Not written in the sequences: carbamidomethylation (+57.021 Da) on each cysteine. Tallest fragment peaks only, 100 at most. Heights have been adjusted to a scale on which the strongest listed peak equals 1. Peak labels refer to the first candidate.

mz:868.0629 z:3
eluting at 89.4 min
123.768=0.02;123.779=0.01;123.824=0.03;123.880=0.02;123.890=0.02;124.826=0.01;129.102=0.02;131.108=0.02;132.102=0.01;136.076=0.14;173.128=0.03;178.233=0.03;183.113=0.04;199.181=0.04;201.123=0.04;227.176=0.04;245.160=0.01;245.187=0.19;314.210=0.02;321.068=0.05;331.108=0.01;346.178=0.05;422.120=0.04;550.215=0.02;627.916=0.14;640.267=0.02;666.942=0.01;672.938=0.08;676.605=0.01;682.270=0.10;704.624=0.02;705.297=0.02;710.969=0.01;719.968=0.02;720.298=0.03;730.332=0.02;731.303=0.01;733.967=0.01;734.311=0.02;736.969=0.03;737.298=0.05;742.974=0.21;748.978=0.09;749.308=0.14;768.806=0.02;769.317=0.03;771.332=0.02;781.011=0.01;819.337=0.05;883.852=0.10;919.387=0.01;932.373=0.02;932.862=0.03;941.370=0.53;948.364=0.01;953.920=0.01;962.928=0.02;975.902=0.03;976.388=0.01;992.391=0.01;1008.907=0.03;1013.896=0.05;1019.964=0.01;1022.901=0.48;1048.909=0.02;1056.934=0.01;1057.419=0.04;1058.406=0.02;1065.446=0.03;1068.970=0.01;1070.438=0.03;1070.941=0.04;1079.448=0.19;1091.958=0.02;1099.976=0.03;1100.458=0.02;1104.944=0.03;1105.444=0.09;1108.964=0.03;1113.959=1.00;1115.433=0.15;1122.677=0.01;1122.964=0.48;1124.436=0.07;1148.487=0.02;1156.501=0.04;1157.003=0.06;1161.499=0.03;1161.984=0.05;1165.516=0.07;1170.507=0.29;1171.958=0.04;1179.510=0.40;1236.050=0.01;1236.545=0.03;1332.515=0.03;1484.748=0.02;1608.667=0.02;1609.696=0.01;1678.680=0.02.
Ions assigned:
| m/z | ion |
|---|---|
| 132.102 | y1 +L |
| 245.187 | y2 +I |
| 321.068 | b2 +CC |
| 422.120 | b3 +T |
| 550.215 | b4 +K |
| 992.391 | b8 |
| 1148.487 | b9 +R |
| 640.267 | b10++ +M |
| 768.806 | b12++ +PC |
| 819.337 | b13++ +T |
| 883.852 | b14++ +E |
| 941.370 | b15++ +D |
| 1022.901 | b16++ +Y |
| 1079.448 | b17++ +L |
| 1122.964 | b18++ +S |
| 1179.510 | b19++ +L |
| 1236.050 | b20++ +I |
| 227.176 | y2-H2O |
| 932.373 | b15-H2O++ |
| 932.862 | b15-NH3++ |
| 1013.896 | b16-H2O++ |
| 1070.438 | b17-H2O++ |
| 1070.941 | b17-NH3++ |
| 1113.959 | b18-H2O++ |
| 1170.507 | b19-H2O++ |
| 173.128 | int(LS-CO) |
| 183.113 | int(LS-H2O) |
| 201.123 | int(LS) |
| 314.210 | int(LSL) |
| 136.076 | Imm-Y |
| 1236.545 | b20++ isotope |
Peptide: CCTKPESERMPCTEDYLSLIL
Reliability: 99%
Calculated monoisotopic mass: 2601.1583 Da
Bonds covered: 15 of 20
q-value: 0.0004
From protein: Albumin (ALB, P02769)
Taxon: Bos taurus
Termini: one end was not made by the enzyme

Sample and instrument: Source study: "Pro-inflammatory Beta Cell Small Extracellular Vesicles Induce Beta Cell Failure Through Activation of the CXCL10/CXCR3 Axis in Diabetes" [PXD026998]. organism=Mus musculus. Sample conditions: strain: MIN6; material: small extracellular vesicles from beta cells; treatment: pro-inflammatory cytokines. The peptides come from proteins digested with trypsin. Data were collected with HCD fragmentation on Orbitrap Fusion Lumos.